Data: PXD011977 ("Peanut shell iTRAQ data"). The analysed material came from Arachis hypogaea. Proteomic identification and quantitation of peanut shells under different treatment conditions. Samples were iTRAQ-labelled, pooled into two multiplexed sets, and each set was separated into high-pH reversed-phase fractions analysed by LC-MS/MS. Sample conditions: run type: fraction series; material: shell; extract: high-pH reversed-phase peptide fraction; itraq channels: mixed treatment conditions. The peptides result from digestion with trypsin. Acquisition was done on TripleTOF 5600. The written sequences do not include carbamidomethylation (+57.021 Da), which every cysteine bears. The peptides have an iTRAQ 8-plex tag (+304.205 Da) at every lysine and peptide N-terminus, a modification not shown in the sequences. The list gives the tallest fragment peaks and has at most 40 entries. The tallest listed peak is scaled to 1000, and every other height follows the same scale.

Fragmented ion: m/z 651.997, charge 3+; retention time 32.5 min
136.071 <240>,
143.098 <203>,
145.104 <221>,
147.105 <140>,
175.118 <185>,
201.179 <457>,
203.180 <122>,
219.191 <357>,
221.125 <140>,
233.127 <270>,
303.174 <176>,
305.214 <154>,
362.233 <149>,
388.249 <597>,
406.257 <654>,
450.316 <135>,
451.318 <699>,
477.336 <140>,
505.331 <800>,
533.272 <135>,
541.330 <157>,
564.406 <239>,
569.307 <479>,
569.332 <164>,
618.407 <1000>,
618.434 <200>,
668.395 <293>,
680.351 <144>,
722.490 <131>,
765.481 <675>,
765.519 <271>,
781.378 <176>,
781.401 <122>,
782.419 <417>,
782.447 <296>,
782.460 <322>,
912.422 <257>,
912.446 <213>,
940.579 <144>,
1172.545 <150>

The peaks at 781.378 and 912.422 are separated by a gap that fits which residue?
Measured gap 131.044 versus residue mass 131.040: a match to methionine (M).

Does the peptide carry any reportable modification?
No reportable modification.

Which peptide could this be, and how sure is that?
TYVNPYMTFTEAGR (0.99)

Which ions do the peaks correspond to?
175.118 = y1; 303.174 = y3; 305.214 = cleaved tag; 406.257 = b1; 533.272 = y5; 541.330 = a2; 569.332 = b2; 668.395 = b3; 781.378 = y7; 782.447 = b4; 912.422 = y8; 1172.545 = y10

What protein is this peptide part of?
Protein transport protein Sec24-like (Ahy_B06g080897, A0A444YJC7), residues 355 to 368 (other genes whose proteins hold it: 1).

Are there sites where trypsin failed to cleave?
Zero.